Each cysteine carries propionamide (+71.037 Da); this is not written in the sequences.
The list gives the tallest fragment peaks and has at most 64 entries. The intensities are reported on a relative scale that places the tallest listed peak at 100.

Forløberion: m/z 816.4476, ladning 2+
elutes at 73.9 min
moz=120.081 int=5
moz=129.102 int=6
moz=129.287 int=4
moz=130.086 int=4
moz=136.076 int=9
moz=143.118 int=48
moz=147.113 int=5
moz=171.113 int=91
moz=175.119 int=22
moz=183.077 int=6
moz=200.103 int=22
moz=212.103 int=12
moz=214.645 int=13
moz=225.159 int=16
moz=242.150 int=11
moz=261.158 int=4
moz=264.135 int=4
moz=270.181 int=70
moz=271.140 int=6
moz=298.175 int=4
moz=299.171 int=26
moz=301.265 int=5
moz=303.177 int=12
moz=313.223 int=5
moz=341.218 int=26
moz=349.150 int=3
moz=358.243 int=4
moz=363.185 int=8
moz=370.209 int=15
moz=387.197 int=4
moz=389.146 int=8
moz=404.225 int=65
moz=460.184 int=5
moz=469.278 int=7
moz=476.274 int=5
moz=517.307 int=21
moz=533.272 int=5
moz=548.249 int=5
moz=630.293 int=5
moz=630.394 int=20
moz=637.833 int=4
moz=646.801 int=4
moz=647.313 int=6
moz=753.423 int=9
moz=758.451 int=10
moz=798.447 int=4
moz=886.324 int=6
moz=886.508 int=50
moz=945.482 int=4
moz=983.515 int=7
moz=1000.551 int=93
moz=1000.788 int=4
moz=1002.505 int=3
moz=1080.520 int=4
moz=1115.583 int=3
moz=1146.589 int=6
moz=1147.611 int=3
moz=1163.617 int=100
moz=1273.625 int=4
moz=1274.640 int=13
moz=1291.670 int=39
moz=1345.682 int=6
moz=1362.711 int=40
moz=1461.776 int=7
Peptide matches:
1) AVVAQYNAGQLITQR (99%)
Molecular formula: C71H118N22O22 | Calculated mass: 1630.8791 Da | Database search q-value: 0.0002 | Neutral mass: 1630.881 Da | Stretches of unproven order: A1-V2, A8-G9
Peak assignments:
moz=120.081 int=5 id=none
moz=129.102 int=6 id=none
moz=129.287 int=4 id=none
moz=130.086 int=4 id=none
moz=136.076 int=9 id=Imm-Y
moz=143.118 int=48 id=a(2)
moz=147.113 int=5 id=none
moz=171.113 int=91 id=b(2)
moz=175.119 int=22 id=y(1)
moz=183.077 int=6 id=none
moz=200.103 int=22 id=int(AQ)
moz=212.103 int=12 id=none
moz=214.645 int=13 id=none
moz=225.159 int=16 id=none
moz=242.150 int=11 id=int(QL)
moz=261.158 int=4 id=none
moz=264.135 int=4 id=none
moz=270.181 int=70 id=b(3)
moz=271.140 int=6 id=none
moz=298.175 int=4 id=none
moz=299.171 int=26 id=int(VAQ)
moz=301.265 int=5 id=none
moz=303.177 int=12 id=y(2)
moz=313.223 int=5 id=a(4)
moz=341.218 int=26 id=b(4)
moz=349.150 int=3 id=int(YNA)
moz=358.243 int=4 id=none
moz=363.185 int=8 id=none
moz=370.209 int=15 id=int(AGQL)
moz=387.197 int=4 id=y(3)-NH3
moz=389.146 int=8 id=none
moz=404.225 int=65 id=y(3)
moz=460.184 int=5 id=none
moz=469.278 int=7 id=b(5)
moz=476.274 int=5 id=none
moz=517.307 int=21 id=y(4)
moz=533.272 int=5 id=none
moz=548.249 int=5 id=none
moz=630.293 int=5 id=none
moz=630.394 int=20 id=y(5)
moz=637.833 int=4 id=y(11)-NH3++
moz=646.801 int=4 id=none
moz=647.313 int=6 id=none
moz=753.423 int=9 id=none
moz=758.451 int=10 id=y(6)
moz=798.447 int=4 id=y(7)-NH3
moz=886.324 int=6 id=none
moz=886.508 int=50 id=y(8)
moz=945.482 int=4 id=none
moz=983.515 int=7 id=none
moz=1000.551 int=93 id=y(9)
moz=1000.788 int=4 id=none
moz=1002.505 int=3 id=b(10)
moz=1080.520 int=4 id=none
moz=1115.583 int=3 id=b(11)
moz=1146.589 int=6 id=y(10)-NH3
moz=1147.611 int=3 id=none
moz=1163.617 int=100 id=y(10)
moz=1273.625 int=4 id=none
moz=1274.640 int=13 id=y(11)-NH3
moz=1291.670 int=39 id=y(11)
moz=1345.682 int=6 id=y(12)-NH3
moz=1362.711 int=40 id=y(12)
moz=1461.776 int=7 id=y(13)

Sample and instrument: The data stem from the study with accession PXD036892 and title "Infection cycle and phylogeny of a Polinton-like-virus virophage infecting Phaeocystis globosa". Experimental condition: method: Q Exactive HF. The enzyme used for digestion was trypsin. Fragmentation was carried out by HCD.